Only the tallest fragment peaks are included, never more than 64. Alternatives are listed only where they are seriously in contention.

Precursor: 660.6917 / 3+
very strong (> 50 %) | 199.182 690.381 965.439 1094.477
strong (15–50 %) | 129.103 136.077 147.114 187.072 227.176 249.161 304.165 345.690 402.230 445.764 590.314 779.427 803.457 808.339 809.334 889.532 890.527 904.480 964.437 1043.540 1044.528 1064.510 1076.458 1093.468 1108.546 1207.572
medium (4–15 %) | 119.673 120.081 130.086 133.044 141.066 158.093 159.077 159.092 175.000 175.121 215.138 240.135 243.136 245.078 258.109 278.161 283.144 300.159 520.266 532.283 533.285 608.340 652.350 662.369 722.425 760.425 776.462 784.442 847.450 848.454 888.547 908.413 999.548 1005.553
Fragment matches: {"803.457": "b7", "345.690": "b6++", "904.480": "y10", "1064.510": "y11", "590.314": "y6", "129.103": "y1-H2O", "402.230": "b7++", "147.114": "y1", "760.425": "y8", "848.454": "y9 M+1", "847.450": "y9", "520.266": "b4", "133.044": "C(cam) immonium", "300.159": "int(Q(+0.98)VA)", "130.086": "y1-NH3"}
Sequence: HRPQ(+0.98)VAIIC(+57.02)GSGLGGLTDK 95%
Modified residues: deamidation on Q4 and carbamidomethylation on C9; Error: +13.8 ppm; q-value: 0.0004; Residues whose order the peaks leave open: H1-Q4, V5-A6, G12-L13, G14-D18

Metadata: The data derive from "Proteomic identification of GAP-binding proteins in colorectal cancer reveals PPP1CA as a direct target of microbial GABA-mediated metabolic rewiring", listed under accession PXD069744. The sample under study is from Homo sapiens. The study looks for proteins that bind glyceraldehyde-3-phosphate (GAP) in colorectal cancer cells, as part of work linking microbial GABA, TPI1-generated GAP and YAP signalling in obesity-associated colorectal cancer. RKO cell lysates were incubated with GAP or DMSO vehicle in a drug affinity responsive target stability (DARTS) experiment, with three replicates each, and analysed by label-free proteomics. Sample conditions: strain: RKO; material: cell lysate; health: colorectal cancer; treatment: glyceraldehyde 3-phosphate. Protease: trypsin. Fragment spectra were generated by HCD and measured on Orbitrap Fusion Lumos.